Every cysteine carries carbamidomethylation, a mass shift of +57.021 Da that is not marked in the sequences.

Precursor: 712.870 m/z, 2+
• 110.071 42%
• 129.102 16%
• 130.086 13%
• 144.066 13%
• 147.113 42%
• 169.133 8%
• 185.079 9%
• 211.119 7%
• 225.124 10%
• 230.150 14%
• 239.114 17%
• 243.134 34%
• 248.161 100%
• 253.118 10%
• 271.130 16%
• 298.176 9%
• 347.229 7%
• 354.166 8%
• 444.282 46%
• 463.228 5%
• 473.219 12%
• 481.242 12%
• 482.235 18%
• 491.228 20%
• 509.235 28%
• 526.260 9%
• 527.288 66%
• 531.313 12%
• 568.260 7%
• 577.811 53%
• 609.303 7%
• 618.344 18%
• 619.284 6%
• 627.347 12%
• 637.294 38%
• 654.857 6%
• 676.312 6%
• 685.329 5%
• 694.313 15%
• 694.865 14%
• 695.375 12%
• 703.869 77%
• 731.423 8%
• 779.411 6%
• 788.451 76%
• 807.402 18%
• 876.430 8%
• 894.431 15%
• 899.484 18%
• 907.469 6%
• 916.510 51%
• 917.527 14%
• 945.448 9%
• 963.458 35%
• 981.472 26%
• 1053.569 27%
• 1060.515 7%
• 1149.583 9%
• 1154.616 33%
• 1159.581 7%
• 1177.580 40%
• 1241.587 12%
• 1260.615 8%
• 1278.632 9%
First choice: (ac)-EVTHQGLSSPVTK, confident, 99%
Explained intensity: 87%; Backbone bonds with an ion: 12 of 12; Order taken from the database: none
Fragment annotation: imm H = 110.071; y1-H2O = 129.102; y1-NH3 = 130.086; a1 = 144.066; y1 = 147.113; internal TH-CO = 211.119; y2-H2O = 230.150; internal TH = 239.114; a2 = 243.134; y2 = 248.161; b2-H2O = 253.118; b2 = 271.130; internal PVT = 298.176; y3 = 347.229; b3-H2O = 354.166; y4 = 444.282; a4 = 481.242; b9-H2O²⁺ = 482.235; b4 = 509.235; y10²⁺ = 527.288; y5 = 531.313; y11²⁺ = 577.811; a5 = 609.303; y6 = 618.344; b5-H2O = 619.284; y12²⁺ = 627.347; b5 = 637.294; b6 = 694.313; p-H2O²⁺ = 703.869; y7 = 731.423; y8 = 788.451; b7 = 807.402; b8 = 894.431; y9-NH3 = 899.484; y9 = 916.510; b9-H2O = 963.458; b9 = 981.472; y10 = 1053.569; b10-H2O = 1060.515; a11 = 1149.583; y11 = 1154.616; b11-H2O = 1159.581; b11 = 1177.580; b12-H2O = 1260.615; b12 = 1278.632

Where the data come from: The sample analysed here came from Homo sapiens. Spectra were acquired by HCD fragmentation.